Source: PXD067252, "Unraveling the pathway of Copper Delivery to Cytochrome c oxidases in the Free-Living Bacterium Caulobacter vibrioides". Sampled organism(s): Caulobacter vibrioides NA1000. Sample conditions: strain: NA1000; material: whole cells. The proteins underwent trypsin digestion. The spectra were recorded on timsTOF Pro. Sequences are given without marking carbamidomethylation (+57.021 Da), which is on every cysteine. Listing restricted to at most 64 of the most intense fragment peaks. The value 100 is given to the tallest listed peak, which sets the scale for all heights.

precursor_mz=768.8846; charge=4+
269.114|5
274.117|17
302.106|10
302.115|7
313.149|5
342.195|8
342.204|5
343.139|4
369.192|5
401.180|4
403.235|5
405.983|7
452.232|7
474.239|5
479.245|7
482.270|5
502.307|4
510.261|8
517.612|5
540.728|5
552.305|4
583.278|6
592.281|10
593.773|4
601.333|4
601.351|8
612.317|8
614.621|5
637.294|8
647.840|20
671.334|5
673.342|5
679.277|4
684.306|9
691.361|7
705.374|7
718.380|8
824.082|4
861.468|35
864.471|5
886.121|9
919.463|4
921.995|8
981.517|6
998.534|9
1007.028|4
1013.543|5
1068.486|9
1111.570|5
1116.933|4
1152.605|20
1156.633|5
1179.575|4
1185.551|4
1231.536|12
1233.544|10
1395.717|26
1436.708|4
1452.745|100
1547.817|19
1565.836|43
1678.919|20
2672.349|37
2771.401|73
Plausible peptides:
#1 DWVTNVHDTYYLIGTAAGPHPYPVMVR, 99%
Modifications: none
Precursor error: +4.2 ppm
Share of listed intensity explained: 65%
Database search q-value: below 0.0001
Taxon: Caulobacter vibrioides
Observed mass: 3071.509 Da
Assignments:
1452.75,y14
2771.40,y25
1565.84,y15
2672.35,y24
861.47,y7
1395.72,y13
1152.61,y10
647.84,y12²⁺
1678.92,y16
1547.82,y15-H2O
274.12,a2
1231.54,b10
1068.49,b9
998.53,y8
612.32,y11²⁺
601.35,y5
691.36,internal PHPYPV
302.12,b2
401.18,b3
1179.58,y21²⁺